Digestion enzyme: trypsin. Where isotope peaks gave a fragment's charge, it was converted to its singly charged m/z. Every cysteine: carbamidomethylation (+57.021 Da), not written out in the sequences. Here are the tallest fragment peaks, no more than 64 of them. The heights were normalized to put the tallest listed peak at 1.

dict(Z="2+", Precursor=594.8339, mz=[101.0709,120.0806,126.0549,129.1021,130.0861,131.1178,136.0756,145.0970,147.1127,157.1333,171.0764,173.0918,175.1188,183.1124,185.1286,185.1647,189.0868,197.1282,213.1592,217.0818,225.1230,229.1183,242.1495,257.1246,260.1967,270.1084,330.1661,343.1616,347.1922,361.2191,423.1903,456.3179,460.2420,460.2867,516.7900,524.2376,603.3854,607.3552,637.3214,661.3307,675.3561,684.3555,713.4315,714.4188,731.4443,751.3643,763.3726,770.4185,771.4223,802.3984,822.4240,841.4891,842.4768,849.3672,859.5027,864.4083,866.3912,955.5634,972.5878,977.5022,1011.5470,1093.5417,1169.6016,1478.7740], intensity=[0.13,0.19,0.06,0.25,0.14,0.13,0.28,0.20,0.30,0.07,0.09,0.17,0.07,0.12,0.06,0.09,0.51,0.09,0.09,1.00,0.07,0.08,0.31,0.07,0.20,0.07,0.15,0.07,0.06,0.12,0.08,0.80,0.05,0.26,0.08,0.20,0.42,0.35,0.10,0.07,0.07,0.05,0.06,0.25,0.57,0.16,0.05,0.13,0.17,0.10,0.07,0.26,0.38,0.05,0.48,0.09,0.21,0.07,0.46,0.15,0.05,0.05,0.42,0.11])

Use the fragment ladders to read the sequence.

The precursor m/z of 594.8339 at charge 2+ translates to a neutral mass of 1187.653 Da.

y series read C-terminus first; origin at water plus a proton (19.018):
y1 147.1127: +128.0949 = K
y2 260.1967: +113.0840 = L/I
y4 456.3179: +196.1212 = a gap that may be P + V (this step gives no order)
y5 603.3854: +147.0675 = F
y6 731.4443: +128.0589 = Q
y7 859.5027: +128.0584 = Q
y8 972.5878: +113.0851 = L/I
From the last y ion to the whole peptide (MH+): 216.07 = a gap that may be D + T, or E + S (this step gives no order)

b fragments, read from the N-terminus, starting with one proton (1.007):
b2 217.0818: +216.0745 = a gap that may be D + T, or E + S (this step gives no order)
b3 330.1661: +113.0843 = L/I

Putting the steps together: <216.0745>LQQF<196.1212>LK. This is not a full sequence. I and L are not distinguished.

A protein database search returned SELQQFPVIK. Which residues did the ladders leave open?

216.0745 = SE (calculated 216.075)
196.1212 = PV (calculated 196.121)
Whole peptide: calculated 1187.655 Da, measured 1187.653.

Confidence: 0.99
Fragment assignments: 147.1127 = y1 +K, 260.1967 = y2 +I, 456.3179 = y4 +PV, 603.3854 = y5 +F, 731.4443 = y6 +Q, 859.5027 = y7 +Q, 972.5878 = y8 +L, 217.0818 = b2 +SE, 330.1661 = b3 +L, 129.1021 = y1-H2O, 130.0861 = y1-NH3, 714.4188 = y6-NH3, 842.4768 = y7-NH3, 955.5634 = y8-NH3, 189.0868 = a2, 185.1647 = VI-CO internal, 197.1282 = PV internal, 213.1592 = VI internal, 242.1495 = LQ internal, 257.1246 = QQ internal, 101.0709 = imm(Q), 120.0806 = imm(F)